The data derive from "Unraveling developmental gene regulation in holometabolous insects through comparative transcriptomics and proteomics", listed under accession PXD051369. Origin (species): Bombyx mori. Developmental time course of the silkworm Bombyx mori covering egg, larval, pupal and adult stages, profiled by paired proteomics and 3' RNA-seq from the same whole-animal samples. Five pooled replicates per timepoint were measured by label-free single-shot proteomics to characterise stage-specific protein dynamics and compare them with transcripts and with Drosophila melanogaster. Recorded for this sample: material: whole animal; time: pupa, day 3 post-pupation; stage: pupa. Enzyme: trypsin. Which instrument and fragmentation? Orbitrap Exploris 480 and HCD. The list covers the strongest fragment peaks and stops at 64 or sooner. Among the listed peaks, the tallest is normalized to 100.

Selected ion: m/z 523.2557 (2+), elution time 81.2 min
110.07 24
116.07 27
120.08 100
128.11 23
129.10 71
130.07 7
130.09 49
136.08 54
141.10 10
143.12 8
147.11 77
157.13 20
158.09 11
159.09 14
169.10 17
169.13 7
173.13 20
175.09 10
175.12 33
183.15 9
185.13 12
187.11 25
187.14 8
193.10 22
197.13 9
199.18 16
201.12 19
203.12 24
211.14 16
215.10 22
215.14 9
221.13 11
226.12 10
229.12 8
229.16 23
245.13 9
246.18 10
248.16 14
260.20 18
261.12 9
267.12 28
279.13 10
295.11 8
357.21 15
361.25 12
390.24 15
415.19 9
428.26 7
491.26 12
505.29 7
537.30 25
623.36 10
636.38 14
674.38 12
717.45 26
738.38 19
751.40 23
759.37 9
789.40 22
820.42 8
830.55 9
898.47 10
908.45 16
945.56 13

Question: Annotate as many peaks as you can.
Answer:
| m/z | ion |
|---|---|
| 120.08 | F immonium |
| 147.11 | y1 |
| 129.10 | y1-H2O |
| 130.09 | y1-NH3 |
| 267.12 | a2 |
| 187.11 | y4-NH3(2+) |
| 537.30 | y5 |
| 751.40 | y7 |
| 229.16 | y2-NH3 |
| 390.24 | y4 |
| 636.38 | y6 |
| 491.26 | precursor-CH4SO(2+) |
| 246.18 | y2 |
| 898.47 | y8 |
| 295.11 | b2 |

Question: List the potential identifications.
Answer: M[+15.9949]FDVFGSVK
Reliability: very high, 99%

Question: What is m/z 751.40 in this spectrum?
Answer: m/z 751.40 corresponds to y7, i.e. the last 7 residues (DVFGSVK), charge 1+.

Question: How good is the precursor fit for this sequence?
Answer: +1.7 ppm, based on a calculated m/z of 523.2548.

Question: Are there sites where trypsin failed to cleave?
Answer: No missed cleavages.